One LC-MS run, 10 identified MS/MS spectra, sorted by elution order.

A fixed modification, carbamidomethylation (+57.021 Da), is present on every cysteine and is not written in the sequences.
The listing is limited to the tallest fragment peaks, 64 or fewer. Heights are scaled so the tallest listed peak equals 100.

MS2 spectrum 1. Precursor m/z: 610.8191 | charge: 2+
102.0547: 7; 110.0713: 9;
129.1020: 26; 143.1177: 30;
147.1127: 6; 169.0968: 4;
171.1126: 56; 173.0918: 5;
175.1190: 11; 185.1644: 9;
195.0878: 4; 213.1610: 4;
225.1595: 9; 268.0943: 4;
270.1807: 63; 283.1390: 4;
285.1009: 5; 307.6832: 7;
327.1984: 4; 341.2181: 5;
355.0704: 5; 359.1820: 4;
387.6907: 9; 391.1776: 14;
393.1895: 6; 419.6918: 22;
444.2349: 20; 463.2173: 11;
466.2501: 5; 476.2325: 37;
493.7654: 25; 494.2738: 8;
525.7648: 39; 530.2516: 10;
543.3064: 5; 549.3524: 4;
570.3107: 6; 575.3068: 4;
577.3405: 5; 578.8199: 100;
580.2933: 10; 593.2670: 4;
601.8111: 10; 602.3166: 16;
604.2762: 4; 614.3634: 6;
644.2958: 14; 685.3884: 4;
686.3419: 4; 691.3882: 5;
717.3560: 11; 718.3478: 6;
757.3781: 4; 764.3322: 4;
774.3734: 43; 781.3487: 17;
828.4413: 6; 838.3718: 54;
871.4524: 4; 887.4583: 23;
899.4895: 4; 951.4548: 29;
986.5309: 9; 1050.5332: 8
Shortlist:
  AVVIGHNHAM(ox)R - 0.99
Chemical formula: C51H85N19O14S
Protein's organism: Bacteroides intestinalis
Identified fragments: immonium H at 110.0713, a2 at 143.1177, b2 at 171.1126, y1 at 175.1190, internal VI-28 at 185.1644, internal GH at 195.0878, internal VI at 213.1610, b3 at 270.1807, y6-64^2 at 359.1820, y7-64^2 at 387.6907, y6^2 at 391.1776, y3 at 393.1895, y7^2 at 419.6918, y8-64^2 at 444.2349, y4-64 at 466.2501, y8^2 at 476.2325, y9-64^2 at 493.7654, y9^2 at 525.7648, y4 at 530.2516, a6 at 549.3524, y10^2 at 575.3068, b6 at 577.3405, prec-64^2 at 578.8199, y5-64 at 580.2933, prec-18^2 at 601.8111, prec-17^2 at 602.3166, y5 at 644.2958, b7 at 691.3882, y6-64 at 717.3560, y6-17 at 764.3322, y7-64 at 774.3734, y6 at 781.3487, b8 at 828.4413, y7 at 838.3718, y8-64 at 887.4583, b9 at 899.4895, y8 at 951.4548, y9-64 at 986.5309, y9 at 1050.5332

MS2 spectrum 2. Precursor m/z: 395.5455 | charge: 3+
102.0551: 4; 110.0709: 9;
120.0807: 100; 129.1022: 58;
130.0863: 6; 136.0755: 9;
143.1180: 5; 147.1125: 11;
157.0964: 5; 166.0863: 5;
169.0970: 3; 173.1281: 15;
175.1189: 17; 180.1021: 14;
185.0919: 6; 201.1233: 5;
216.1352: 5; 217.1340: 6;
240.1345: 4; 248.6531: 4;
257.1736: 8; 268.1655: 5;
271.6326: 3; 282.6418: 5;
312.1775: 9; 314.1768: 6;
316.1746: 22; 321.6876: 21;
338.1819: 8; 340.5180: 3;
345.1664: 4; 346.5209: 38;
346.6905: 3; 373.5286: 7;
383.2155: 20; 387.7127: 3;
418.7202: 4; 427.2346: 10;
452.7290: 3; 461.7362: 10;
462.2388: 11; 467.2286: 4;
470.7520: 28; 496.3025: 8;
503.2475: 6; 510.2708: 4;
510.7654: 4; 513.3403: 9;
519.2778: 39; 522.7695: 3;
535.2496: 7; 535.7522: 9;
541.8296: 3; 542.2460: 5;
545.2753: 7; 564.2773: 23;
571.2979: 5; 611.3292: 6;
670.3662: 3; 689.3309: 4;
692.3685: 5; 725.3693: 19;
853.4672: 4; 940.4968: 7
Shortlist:
  FPSKNDLAHR - 0.99
Chemical formula: C52H81N17O15
Protein's organism: Bacteroides intestinalis
Identified fragments: immonium H at 110.0709, immonium F at 120.0807, internal PS-28 at 157.0964, y1 at 175.1189, internal PS at 185.0919, internal SK at 216.1352, a2 at 217.1340, y4^2 at 248.6531, y2 at 312.1775, b6^2 at 345.1664, y9^3 at 346.5209, y3 at 383.2155, y7-17^2 at 418.7202, y7^2 at 427.2346, y8-17^2 at 462.2388, y8^2 at 470.7520, y4 at 496.3025, y9-18^2 at 510.2708, y9-17^2 at 510.7654, y9^2 at 519.2778, y5 at 611.3292, b6 at 689.3309, y6 at 725.3693, y7 at 853.4672, y8 at 940.4968

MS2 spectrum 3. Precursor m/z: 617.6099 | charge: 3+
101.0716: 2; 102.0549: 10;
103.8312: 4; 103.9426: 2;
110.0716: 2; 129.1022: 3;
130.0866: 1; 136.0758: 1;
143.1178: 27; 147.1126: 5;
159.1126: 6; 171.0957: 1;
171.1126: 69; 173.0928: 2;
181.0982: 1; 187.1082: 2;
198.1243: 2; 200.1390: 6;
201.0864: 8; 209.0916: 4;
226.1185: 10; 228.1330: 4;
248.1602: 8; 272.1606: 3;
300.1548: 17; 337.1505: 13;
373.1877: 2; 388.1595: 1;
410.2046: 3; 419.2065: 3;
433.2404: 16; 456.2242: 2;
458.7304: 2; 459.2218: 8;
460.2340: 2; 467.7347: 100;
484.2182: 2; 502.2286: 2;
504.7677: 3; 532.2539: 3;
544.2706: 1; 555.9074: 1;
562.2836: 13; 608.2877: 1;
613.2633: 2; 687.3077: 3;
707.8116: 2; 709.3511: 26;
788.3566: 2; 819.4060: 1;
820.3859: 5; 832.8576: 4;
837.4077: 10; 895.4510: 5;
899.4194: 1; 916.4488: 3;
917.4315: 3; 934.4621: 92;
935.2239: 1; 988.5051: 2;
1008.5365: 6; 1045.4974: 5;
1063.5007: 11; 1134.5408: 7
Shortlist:
  SVSYHVDHGNGLDCYK - 0.90
Chemical formula: C79H115N23O27S
Identified fragments: immonium H at 110.0716, y1-18 at 129.1022, y1-17 at 130.0866, immonium Y at 136.0758, y1 at 147.1126, a2 at 159.1126, b2 at 187.1082, y12^2 at 707.8116, b7 at 788.3566, y14^2 at 832.8576
Likely interfering peptide: VAEPQFEGQTK (2+, m/z 617.31): b2 at 171.1126, y2 at 248.1602, b3 at 300.1548, y4 at 433.2404, y5 at 562.2836, y6 at 709.3511, y7 at 837.4077, y8 at 934.4621, y9 at 1063.5007, y10 at 1134.5408

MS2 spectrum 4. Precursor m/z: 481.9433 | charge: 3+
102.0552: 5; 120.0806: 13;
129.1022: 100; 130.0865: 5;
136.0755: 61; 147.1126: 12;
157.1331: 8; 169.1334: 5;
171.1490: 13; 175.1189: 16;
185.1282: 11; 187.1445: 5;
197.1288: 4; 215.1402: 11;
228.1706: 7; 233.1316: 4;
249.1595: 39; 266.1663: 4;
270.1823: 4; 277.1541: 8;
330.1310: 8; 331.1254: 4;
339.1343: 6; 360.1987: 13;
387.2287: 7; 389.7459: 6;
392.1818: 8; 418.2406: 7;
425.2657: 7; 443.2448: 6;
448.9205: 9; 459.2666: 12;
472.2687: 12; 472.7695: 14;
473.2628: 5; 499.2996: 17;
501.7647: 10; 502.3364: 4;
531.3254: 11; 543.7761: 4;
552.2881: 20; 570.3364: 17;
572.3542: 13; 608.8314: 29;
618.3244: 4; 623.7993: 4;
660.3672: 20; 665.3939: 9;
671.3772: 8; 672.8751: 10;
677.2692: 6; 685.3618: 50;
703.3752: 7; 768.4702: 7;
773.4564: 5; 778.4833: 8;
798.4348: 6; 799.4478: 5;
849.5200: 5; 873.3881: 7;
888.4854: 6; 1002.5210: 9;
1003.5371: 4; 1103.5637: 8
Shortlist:
  VKITNDIELKDR - 0.99
Chemical formula: C62H110N18O21
Identified fragments: immonium E at 102.0552, y1 at 175.1189, b2 at 228.1706, y4^2 at 266.1663, internal TND at 331.1254, y6^2 at 387.2287, y3 at 418.2406, y11^3 at 448.9205, y8^2 at 501.7647, y4 at 531.3254, y9-17^2 at 543.7761, y9^2 at 552.2881, y10^2 at 608.8314, y5 at 660.3672, b6 at 671.3772, y11^2 at 672.8751, y6 at 773.4564, y7 at 888.4854, y8 at 1002.5210, y9 at 1103.5637
Likely interfering peptide: RGDM(ox)NSPVLVGGAR (3+, m/z 482.25): y4 at 360.1987, y5 at 459.2666, y6 at 572.3542, b6 at 677.2692, y8 at 768.4702, b8 at 873.3881

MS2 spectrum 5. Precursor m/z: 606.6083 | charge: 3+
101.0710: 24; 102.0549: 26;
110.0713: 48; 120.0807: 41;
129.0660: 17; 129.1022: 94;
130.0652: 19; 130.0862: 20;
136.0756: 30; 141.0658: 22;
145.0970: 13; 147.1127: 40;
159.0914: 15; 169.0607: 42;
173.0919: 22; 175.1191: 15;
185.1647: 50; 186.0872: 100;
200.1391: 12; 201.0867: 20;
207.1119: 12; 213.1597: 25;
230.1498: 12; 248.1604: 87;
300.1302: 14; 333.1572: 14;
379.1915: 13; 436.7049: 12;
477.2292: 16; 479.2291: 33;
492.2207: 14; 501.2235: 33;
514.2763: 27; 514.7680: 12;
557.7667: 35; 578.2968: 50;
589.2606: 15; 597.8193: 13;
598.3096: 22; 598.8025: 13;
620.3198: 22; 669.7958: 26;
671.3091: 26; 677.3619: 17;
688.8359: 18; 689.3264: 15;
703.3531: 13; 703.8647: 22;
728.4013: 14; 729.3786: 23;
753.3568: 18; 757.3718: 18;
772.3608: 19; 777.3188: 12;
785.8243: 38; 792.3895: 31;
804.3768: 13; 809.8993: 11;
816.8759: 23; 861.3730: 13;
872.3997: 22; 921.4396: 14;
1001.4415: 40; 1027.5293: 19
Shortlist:
  GQFFHENWTGHGGDTK - 0.90
Chemical formula: C81H108N24O25
Identified fragments: immonium Q at 101.0710, immonium E at 102.0549, immonium H at 110.0713, immonium F at 120.0807, y1-18 at 129.1022, y1-17 at 130.0862, y1 at 147.1127, immonium W at 159.0914, b2-17 at 169.0607, y3-18^2 at 173.0919, b2 at 186.0872, y2-18 at 230.1498, y2 at 248.1604, b3 at 333.1572, y5 at 477.2292, y12^2 at 669.7958, y7 at 671.3091, y8 at 772.3608, b14-17^2 at 777.3188, b14^2 at 785.8243

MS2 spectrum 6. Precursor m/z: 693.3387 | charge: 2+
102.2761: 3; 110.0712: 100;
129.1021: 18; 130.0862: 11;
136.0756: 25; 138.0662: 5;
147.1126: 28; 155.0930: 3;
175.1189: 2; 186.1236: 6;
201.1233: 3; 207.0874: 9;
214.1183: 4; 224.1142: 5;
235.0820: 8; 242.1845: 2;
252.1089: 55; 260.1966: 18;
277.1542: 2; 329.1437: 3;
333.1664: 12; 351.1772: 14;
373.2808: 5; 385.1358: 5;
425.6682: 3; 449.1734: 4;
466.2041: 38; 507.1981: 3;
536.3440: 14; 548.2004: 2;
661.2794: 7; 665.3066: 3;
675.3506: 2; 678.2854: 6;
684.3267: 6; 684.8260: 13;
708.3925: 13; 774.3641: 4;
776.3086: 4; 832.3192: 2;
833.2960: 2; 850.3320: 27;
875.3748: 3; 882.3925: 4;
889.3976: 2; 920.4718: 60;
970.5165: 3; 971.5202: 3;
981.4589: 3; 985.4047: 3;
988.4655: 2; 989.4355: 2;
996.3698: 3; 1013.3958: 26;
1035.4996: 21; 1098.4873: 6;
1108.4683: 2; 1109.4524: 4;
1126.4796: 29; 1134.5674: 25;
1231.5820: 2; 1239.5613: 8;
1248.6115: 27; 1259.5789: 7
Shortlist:
  HNVDPDGDYLIK - 0.99
Chemical formula: C61H92N16O21
Identified fragments: immonium H at 110.0712, y1-18 at 129.1021, y1-17 at 130.0862, immonium Y at 136.0756, y1 at 147.1126, internal NV-28 at 186.1236, internal NV at 214.1183, a2 at 224.1142, b2-17 at 235.0820, y2-18 at 242.1845, b2 at 252.1089, y2 at 260.1966, internal YL at 277.1542, internal NVD at 329.1437, b3-18 at 333.1664, b3 at 351.1772, y3 at 373.2808, internal DPDG at 385.1358, b8^2 at 425.6682, b4-17 at 449.1734, b4 at 466.2041, b9^2 at 507.1981, y4 at 536.3440, internal PDGDY at 548.2004, internal PDGDYL at 661.2794, b6 at 678.2854, prec-18^2 at 684.3267, prec-17^2 at 684.8260, y6 at 708.3925, b8-18 at 832.3192, b8 at 850.3320, y8 at 920.4718, a9 at 985.4047, b9-17 at 996.3698, b9 at 1013.3958, y9 at 1035.4996, a10 at 1098.4873, b10-18 at 1108.4683, b10-17 at 1109.4524, b10 at 1126.4796, y10 at 1134.5674, y11-17 at 1231.5820, b11 at 1239.5613, y11 at 1248.6115

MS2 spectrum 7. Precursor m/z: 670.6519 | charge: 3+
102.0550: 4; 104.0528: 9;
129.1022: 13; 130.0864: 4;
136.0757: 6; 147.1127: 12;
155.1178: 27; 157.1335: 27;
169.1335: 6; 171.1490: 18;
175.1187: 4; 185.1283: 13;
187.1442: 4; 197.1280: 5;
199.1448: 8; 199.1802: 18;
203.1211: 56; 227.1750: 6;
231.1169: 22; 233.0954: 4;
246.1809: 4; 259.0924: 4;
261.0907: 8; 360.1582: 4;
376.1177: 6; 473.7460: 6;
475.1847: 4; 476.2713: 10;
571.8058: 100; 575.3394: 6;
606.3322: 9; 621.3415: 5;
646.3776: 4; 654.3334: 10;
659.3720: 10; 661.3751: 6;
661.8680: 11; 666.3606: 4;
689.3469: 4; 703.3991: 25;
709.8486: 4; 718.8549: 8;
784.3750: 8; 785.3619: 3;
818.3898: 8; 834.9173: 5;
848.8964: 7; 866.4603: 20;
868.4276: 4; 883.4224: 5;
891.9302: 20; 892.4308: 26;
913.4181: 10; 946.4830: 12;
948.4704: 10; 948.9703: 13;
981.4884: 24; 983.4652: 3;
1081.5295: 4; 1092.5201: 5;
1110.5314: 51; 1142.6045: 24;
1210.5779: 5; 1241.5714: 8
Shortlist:
  ALEEMEGSDNFKPNTSIK - 0.90
Chemical formula: C85H136N22O32S
Protein's organism: Bacteroides intestinalis
Identified fragments: immonium E at 102.0550, immonium M at 104.0528, y1-18 at 129.1022, y1-17 at 130.0864, y1 at 147.1127, a2 at 157.1335, b2 at 185.1283, y12^2 at 654.3334, y6 at 659.3720, y13-18^2 at 709.8486, y13^2 at 718.8549, y14^2 at 784.3750, y15^2 at 848.8964, y16^2 at 913.4181
Likely interfering peptide: VMEDYGAVTEVK (2+, m/z 670.82): b2 at 231.1169, y2 at 246.1809, b3 at 360.1582, b4 at 475.1847, y4 at 476.2713, y5 at 575.3394, y6 at 646.3776, y7 at 703.3991, y8 at 866.4603, y9 at 981.4884, y10 at 1110.5314, y11 at 1241.5714

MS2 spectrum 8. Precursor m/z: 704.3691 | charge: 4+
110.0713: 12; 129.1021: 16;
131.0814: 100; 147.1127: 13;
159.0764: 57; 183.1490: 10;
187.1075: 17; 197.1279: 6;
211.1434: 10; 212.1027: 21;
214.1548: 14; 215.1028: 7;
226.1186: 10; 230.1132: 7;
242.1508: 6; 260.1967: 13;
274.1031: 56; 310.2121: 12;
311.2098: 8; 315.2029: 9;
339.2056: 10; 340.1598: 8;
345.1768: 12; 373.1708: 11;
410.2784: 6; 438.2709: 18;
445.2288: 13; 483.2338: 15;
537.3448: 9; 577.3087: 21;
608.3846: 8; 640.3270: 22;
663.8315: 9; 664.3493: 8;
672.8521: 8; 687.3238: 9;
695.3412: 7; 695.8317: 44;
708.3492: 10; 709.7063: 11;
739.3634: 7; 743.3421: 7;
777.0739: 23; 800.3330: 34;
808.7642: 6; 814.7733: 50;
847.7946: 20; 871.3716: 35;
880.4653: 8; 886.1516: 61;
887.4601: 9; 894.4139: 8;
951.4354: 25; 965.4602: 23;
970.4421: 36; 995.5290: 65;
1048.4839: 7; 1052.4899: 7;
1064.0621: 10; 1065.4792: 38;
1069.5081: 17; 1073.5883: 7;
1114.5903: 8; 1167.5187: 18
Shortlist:
  SADVLTTHPAGSYALEKDDKDQLVLK - 0.90
Chemical formula: C123H200N32O43
Identified fragments: immonium H at 110.0713, y1-18 at 129.1021, a2 at 131.0814, y1 at 147.1127, b2 at 159.0764, internal PAG at 226.1186, y2 at 260.1967, b3 at 274.1031, internal TTH at 340.1598, a4 at 345.1768, b4 at 373.1708, y19^3 at 709.7063, y21^3 at 777.0739, y22^3 at 814.7733, y23^3 at 847.7946, y18^2 at 995.5290, y19^2 at 1064.0621, y9 at 1073.5883, y20^2 at 1114.5903

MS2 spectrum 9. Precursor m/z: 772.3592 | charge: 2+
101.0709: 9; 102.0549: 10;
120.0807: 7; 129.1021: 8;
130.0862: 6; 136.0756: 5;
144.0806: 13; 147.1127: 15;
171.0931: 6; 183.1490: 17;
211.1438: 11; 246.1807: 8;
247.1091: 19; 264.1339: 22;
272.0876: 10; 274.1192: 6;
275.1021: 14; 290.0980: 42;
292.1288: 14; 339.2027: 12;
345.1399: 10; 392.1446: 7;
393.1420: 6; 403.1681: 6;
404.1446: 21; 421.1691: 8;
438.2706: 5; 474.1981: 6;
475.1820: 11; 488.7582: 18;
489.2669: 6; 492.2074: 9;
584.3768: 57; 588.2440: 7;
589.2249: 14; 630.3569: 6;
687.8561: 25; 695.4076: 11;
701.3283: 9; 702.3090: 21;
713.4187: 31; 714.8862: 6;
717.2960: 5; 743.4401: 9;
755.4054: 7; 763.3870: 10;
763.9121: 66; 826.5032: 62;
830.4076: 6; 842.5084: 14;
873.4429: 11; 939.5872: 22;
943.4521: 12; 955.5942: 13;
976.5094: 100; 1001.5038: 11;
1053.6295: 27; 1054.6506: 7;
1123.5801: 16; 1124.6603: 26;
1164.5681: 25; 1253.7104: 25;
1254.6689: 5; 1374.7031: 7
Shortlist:
  SSDMFPQDSAFAIK - 0.90
Chemical formula: C68H102N16O23S
Identified fragments: immonium Q at 101.0709, immonium F at 120.0807, y1-18 at 129.1021, y1-17 at 130.0862, y1 at 147.1127, b3-18 at 272.0876, b3 at 290.0980, y9^2 at 488.7582, y9 at 976.5094, y10 at 1123.5801
Likely interfering peptide: QYEANIIEPLQVK (2+, m/z 772.92): y2 at 246.1807, b2 at 292.1288, b3 at 421.1691, b4 at 492.2074, y5 at 584.3768, y6 at 713.4187, y7 at 826.5032, y8 at 939.5872, y9 at 1053.6295, y10 at 1124.6603, y11 at 1253.7104

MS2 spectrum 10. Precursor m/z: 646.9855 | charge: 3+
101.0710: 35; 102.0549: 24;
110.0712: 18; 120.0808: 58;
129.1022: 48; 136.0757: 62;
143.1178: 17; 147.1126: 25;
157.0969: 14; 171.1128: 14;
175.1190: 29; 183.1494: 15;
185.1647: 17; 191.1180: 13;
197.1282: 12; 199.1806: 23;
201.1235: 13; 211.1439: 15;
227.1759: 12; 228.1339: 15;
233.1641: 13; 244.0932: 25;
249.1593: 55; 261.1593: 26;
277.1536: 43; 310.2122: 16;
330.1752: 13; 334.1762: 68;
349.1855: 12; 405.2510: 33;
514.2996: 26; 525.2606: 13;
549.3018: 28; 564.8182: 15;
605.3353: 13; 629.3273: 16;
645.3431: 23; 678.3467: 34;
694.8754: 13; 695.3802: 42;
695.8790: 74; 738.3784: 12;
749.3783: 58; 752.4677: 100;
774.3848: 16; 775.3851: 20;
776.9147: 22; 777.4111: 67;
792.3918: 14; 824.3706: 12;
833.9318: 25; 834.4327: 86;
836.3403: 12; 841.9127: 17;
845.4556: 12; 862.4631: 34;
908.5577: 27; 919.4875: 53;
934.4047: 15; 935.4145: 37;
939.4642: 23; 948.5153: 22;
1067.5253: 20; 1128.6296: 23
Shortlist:
  EYNDGVTGLQIAESISSR - 0.90
Chemical formula: C81H131N23O32
Protein's organism: Bacteroides intestinalis
Identified fragments: immonium Q at 101.0710, a1 at 102.0549, immonium Y at 136.0757, y1 at 175.1190, y3 at 349.1855, y5 at 549.3018, y6 at 678.3467, y7 at 749.3783, b8 at 836.3403, y8 at 862.4631

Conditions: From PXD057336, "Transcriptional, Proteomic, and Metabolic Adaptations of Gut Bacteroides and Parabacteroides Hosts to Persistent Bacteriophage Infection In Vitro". Enzyme used for proteolysis: trypsin. Fragmentation was carried out by HCD, with Orbitrap Exploris 480 as the instrument.